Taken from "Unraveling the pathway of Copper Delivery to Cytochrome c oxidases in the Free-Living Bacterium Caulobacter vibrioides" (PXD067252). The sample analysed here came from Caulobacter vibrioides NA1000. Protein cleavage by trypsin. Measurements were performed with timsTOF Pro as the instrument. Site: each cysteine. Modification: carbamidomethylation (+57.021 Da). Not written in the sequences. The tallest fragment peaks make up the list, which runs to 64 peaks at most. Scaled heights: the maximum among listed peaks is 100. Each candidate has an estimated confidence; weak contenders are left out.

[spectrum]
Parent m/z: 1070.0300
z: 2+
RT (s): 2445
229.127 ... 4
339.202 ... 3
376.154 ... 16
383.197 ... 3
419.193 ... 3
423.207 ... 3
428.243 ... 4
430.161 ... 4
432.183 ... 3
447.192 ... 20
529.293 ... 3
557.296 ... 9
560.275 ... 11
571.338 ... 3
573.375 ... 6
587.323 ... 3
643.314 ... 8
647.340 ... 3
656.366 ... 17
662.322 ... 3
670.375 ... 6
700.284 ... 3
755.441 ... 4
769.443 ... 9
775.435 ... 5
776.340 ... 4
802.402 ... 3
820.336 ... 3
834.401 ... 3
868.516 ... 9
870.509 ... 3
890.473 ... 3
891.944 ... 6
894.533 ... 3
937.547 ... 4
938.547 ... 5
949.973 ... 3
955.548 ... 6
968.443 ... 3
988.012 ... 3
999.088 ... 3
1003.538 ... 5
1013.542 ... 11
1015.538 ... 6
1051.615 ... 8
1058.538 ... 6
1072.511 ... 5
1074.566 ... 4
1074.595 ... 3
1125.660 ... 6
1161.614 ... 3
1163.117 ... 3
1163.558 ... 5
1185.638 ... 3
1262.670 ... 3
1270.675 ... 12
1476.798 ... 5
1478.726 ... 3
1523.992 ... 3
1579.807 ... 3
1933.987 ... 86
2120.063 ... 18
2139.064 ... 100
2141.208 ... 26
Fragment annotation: 573.38 [y5], 775.44 [y7], 890.47 [y8], 1003.54 [y9], 1074.57 [y10], 1161.61 [y11], 1262.67 [y12], 1478.73 [y14], 1579.81 [y15], 376.15 [b3], 447.19 [b4], 560.28 [b5], 776.34 [b7], 229.13 [y2-NH3], 988.01 [y19-NH3++], 643.31 [b6-H2O], 2139.06 [parent]
Best hit: M[Oxidation]DLALTDTTSALDSDTLIAR - high
PTMs: oxidation on M1
Mass error: +1.9 ppm
Intensity explained: 37%
Bonds covered: 12 of 19
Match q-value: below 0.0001
Protein: tRNA-specific 2-thiouridylase MnmA (mnmA, A0A0H3C6U5)
Protein's organism: Caulobacter vibrioides
Measured neutral mass: 2138.045 Da
Probably mixed in: GVATEVVIVSIGPAQAQETIR/2 at m/z 1069.60, with 557.30 [b6], 656.37 [b7], 769.44 [b8], 868.52 [b9], 955.55 [b10], 1013.54 [y9], 1125.66 [b12], 1270.68 [y12]